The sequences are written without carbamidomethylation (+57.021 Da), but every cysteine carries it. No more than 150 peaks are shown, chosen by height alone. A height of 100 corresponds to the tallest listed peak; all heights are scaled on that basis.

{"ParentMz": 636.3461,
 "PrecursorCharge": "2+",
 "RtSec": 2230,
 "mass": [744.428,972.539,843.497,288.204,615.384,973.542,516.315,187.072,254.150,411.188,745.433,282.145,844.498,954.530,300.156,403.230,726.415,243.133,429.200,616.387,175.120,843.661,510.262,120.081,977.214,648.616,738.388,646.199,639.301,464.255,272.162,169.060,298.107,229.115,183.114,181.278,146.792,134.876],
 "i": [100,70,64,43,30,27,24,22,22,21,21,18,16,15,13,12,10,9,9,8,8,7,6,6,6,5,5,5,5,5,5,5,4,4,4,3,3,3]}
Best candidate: EGIEVEVIDLR (confidence 99%)
Modifications: none; Elemental formula: C55H94N14O20; Matched intensity: 87%; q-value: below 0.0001; From protein: Acetoin:2,6-dichlorophenolindophenol oxidoreductase subunit beta (acoB, A0A0D8FYN8); Position in protein: 247-257; Taxon: Ferrimicrobium acidiphilum; Residues the ladder does not order: E1-G2
Peaks accounted for:
b2-H2O	169.060
y1	175.120
b2	187.072
internal IE	243.133
a3	272.162
b3-H2O	282.145
y2	288.204
b3	300.156
y3	403.230
b4-H2O	411.188
b4	429.200
b5-H2O	510.262
y4	516.315
y5	615.384
y5 iso1	616.387
b6-H2O	639.301
y6-H2O	726.415
y6	744.428
y6 iso1	745.433
y7	843.497
y7 iso1	844.498
y8-H2O	954.530
y8	972.539
y8 iso1	973.542

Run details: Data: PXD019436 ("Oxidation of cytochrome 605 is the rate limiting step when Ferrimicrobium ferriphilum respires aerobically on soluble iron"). Sampled organism(s): Ferrimicrobium acidiphilum DSM 19497. Sample conditions: strain: DSM 19497; material: cells. The proteins had been digested by trypsin. Peptides were fragmented with HCD and the spectra were recorded on Orbitrap Fusion.